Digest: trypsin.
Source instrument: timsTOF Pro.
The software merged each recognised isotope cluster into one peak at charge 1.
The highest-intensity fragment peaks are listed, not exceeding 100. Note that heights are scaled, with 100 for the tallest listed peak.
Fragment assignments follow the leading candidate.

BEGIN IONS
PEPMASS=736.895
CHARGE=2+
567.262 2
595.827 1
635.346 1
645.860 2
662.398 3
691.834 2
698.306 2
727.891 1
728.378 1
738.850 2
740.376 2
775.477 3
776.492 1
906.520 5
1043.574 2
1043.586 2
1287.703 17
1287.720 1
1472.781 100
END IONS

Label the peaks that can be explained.
662.40 y5; 775.48 y6 +I; 906.52 y7 +M; 1043.59 y8 +H; 595.83 y9^2 +F; 1287.70 y10 +P; 567.26 b5; 698.31 b6 +M; 727.89 p-H2O^2; 728.38 p-NH3^2; 1472.78 p

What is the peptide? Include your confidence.
GQPFHMILFLNR (secure)

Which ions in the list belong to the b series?
b5 and b6.

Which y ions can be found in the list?
y5, y6, y7, y8, y9 and y10.

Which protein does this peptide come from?
Protein-glutamine gamma-glutamyltransferase K (Tgm1, Q9JLF6), residues 143 to 154.

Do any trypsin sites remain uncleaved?
None present.